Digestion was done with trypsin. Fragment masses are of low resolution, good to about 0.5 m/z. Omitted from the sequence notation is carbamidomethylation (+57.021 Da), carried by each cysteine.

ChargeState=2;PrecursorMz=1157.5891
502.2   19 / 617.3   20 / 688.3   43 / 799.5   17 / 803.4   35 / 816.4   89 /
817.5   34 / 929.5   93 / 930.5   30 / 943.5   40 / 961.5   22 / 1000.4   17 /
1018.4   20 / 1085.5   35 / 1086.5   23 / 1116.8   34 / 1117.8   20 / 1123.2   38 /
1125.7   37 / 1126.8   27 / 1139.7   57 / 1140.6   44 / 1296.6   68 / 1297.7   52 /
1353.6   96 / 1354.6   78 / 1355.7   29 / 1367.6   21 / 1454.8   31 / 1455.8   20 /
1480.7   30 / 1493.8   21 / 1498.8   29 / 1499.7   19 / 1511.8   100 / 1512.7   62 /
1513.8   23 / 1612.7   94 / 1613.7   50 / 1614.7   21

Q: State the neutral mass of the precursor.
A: Subtract 1.00728 from the m/z and multiply the result by 2: 2313.164 Da.

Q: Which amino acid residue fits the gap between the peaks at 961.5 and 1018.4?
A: For a gap of 56.9, the match is glycine (G), with residue mass 57.0.

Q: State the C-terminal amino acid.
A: Arginine, written R.

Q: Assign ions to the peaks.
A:
mz,ion
502.2,y4
617.3,y5 +D
688.3,y6 +A
816.4,y7 +Q
929.5,y8 +I
1085.5,y10 +GV
1296.6,y12 +PN
1353.6,y13 +G
1454.8,y14 +T
1511.8,y15 +G
1612.7,y16 +T
803.4,b8
961.5,b10 +GT
1018.4,b11 +G
1498.8,b16
1493.8,y15-18
943.5,b10-18
1000.4,b11-18
1367.6,b15-18
1480.7,b16-18
817.5,y7 iso1
930.5,y8 iso1
1086.5,y10 iso1
1297.7,y12 iso1
1354.6,y13 iso1
1455.8,y14 iso1
1499.7,b16 iso1
1512.7,y15 iso1
1613.7,y16 iso1

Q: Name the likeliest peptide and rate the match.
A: GVDLAM[Oxidation]VTGTGPNGVIQADDVLR [firm, 99%]